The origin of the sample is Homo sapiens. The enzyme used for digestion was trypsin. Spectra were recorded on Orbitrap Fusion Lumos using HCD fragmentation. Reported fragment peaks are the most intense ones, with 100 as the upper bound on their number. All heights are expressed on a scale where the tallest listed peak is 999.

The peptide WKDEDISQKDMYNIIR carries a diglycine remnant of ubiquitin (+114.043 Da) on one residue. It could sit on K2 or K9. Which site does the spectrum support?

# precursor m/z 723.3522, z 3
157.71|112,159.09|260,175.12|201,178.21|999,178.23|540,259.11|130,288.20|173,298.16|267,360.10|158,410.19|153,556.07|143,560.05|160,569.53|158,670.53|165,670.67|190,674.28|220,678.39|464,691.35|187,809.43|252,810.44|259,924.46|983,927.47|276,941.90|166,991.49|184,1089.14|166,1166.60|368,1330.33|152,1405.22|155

Site: K9. Peptide: WKDEDISQK[+114.0429]DMYNIIR. K9 fits b5 at 674.28, y10^2+ at 691.35 and y8 at 1166.60; the alternative, K2, fails to.

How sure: firm
Assigned peaks: 924.46: y7, 678.39: y5, 1166.60: y8, 298.16: b2-NH3, 159.09: imm(W), 810.44: y6 isotope, 809.43: y6, 674.28: b5, 175.12: y1, 691.35: y10^2+, 991.49: y15^2+, 288.20: y2